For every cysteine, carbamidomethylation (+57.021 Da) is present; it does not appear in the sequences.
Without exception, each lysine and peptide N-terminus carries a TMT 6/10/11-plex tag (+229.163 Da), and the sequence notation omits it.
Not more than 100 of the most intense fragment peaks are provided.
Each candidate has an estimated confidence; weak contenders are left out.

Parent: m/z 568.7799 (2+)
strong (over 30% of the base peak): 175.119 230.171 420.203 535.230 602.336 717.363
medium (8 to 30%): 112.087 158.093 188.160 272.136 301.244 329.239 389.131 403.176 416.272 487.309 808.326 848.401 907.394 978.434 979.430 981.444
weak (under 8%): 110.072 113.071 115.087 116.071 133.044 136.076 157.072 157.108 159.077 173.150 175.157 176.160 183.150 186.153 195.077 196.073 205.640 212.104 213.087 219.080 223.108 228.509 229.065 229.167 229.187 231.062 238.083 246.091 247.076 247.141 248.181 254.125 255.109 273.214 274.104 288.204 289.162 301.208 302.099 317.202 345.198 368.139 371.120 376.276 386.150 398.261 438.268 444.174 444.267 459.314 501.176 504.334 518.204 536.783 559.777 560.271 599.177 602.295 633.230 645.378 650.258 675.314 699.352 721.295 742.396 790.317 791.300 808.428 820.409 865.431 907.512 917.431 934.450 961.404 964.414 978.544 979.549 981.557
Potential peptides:
  VSADDMNR (confidence 99%)
Monoisotopic mass: 1135.5495 Da
Precursor mass error: -3.7 ppm
Intensity explained: 69%
Bond coverage: 7 of 7
From protein: T-complex protein 1 subunit eta (CCT7, P42943)
Species: Saccharomyces cerevisiae
Measured neutral mass: 1135.545 Da
Residues the ladder does not order: none
Fragment matches: 112.09 = imm. R-NH3, 157.11 = y1-H2O, 158.09 = y1-NH3, 159.08 = SA internal, 175.12 = y1, 219.08 = DM-CO internal, 230.17 = cleaved tag, 231.06 = DD internal, 246.09 = MN internal, 247.08 = DM internal, 272.14 = y2-NH3, 274.10 = SAD internal, 289.16 = y2, 301.24 = a1, 302.10 = ADD internal, 329.24 = b1, 389.13 = SADD internal, 398.26 = b2-H2O, 403.18 = y3-NH3, 416.27 = b2, 420.20 = y3, 459.31 = a3, 487.31 = b3, 518.20 = y4-NH3, 535.23 = y4, 559.78 = prec-H2O++, 560.27 = prec-NH3++, 602.34 = b4, 633.23 = y5-NH3, 650.26 = y5, 699.35 = b5-H2O, 717.36 = b5, 721.30 = y6, 790.32 = y7-H2O, 791.30 = y7-NH3, 808.33 = y7, 820.41 = a6, 848.40 = b6

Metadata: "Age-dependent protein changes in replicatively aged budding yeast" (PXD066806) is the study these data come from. Sample: Saccharomyces cerevisiae. Conditions of this sample: strain: BY4743 (diploid); material: isolated nuclei. The protein sample was treated with trypsin for digestion. Source instrument: Q Exactive.